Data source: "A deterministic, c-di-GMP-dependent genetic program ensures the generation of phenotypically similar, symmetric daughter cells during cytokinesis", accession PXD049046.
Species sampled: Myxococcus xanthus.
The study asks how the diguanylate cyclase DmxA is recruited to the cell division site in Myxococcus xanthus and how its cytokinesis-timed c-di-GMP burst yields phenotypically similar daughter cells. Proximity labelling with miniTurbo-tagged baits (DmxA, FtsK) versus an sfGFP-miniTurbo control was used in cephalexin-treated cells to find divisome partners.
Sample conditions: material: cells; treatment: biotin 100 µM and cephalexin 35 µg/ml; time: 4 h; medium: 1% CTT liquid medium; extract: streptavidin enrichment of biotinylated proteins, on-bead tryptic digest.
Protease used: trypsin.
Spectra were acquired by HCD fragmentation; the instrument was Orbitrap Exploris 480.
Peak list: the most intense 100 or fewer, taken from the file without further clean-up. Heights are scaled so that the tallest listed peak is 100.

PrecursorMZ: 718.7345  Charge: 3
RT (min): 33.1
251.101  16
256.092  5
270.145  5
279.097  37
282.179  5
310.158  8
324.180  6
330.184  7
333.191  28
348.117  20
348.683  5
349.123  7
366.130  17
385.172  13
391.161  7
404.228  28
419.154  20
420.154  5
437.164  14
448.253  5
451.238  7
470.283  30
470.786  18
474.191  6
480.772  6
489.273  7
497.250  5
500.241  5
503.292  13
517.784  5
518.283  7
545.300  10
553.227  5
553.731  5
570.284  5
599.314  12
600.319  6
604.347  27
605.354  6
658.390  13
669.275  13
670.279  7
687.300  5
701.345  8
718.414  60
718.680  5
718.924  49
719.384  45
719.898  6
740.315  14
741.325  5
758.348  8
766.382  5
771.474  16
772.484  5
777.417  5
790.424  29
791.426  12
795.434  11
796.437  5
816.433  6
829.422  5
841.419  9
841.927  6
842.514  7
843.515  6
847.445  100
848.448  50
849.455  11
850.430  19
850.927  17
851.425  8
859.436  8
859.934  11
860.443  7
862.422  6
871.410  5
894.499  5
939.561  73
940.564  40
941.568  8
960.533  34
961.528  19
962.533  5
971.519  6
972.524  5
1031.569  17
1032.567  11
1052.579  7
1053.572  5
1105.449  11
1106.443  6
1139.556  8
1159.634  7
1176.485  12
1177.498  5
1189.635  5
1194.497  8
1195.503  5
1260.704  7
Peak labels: 545.300 (y4), 658.390 (y5 +L), 771.474 (y6 +I), 842.514 (y7 +A), 939.561 (y8 +P), 470.283 (y8 2+), 1159.634 (y10 +GY), 1260.704 (y11 +T), 599.314 (b7), 795.434 (b9 +PV), 894.499 (b10 +V), 1052.579 (b12 +TG), 777.417 (b9-H2O), 282.179 (int PAI), 470.786 (y8 2+ M+1), 600.319 (b7 M+1), 772.484 (y6 M+1), 796.437 (b9 M+1), 843.515 (y7 M+1), 940.564 (y8 M+1), 941.568 (y8 M+2)
Interpretation: VTAGQAAPVVTGYPAILEQIR
Probability correct: 0.99
Modifications: none
Formula: C97H160N26O29
Calculated monoisotopic mass: 2153.1845 Da
Mass error: -1.3 ppm
Matched intensity: 22%
Precursor neutral mass: 2153.182 Da
Residues whose order the peaks leave open: V1-A7, P8-V9, E18-R21
Looks chimeric with: YDSAPATDGSGTALGWTVAWK, 3+, precursor 718.68. Ions: 279.097 (b2), 333.191 (y2), 366.130 (b3), 404.228 (y3), 437.164 (b4), 604.347 (y5), 790.424 (y6), 847.445 (y7), 960.533 (y8), 1031.569 (y9), 1189.635 (y11), 1194.497 (b13)